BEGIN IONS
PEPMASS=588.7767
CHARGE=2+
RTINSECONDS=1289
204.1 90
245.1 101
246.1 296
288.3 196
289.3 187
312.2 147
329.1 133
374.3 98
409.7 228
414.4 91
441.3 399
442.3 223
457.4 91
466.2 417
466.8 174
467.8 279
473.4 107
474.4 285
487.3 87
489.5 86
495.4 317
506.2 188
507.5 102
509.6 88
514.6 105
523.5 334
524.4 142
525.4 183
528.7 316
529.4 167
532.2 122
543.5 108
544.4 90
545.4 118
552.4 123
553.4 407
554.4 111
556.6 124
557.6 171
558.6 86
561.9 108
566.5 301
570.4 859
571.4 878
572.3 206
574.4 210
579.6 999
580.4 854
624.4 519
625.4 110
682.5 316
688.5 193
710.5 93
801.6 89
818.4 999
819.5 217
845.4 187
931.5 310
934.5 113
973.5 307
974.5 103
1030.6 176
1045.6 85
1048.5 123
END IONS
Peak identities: y2+ = 204.1 | y4+ = 495.4 | y5+ = 624.4 | y6+ = 818.4 | y7+ = 931.5 | y7++ = 466.2 | y8+ = 1045.6 | y8++ = 523.5 | b2+ = 246.1 | b4+ = 553.4 | b5+ = 682.5 | b6+ = 845.4 | b7+ = 973.5 | b8+ = 1030.6 | prec-H2O++ = 579.6 | b4+ M+1 = 554.4 | y5+ M+1 = 625.4 | y6+ M+1 = 819.5 | b7+ M+1 = 974.5
Possible identities:
  MNIH[Carbamidomethyl]EYQGK	90%
Elemental formula: C50H77N15O16S
Calculated monoisotopic mass: 1175.5393 Da
Mass error: -0.4 ppm
Bonds covered: 8 of 8
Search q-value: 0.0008
Protein match: Succinate--CoA ligase [ADP-forming] subunit beta (sucC, P80886)

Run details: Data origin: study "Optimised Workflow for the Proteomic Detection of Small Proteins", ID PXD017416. Origin (species): Bacillus subtilis subsp. subtilis str. 168. Sample details: strain: 168 trp+; material: cells; extract: trypsin digest; method: LTQ Orbitrap Elite, CID. The peptides result from digestion with trypsin. Dissociation method: CID. Fragment tolerance: 0.5 m/z.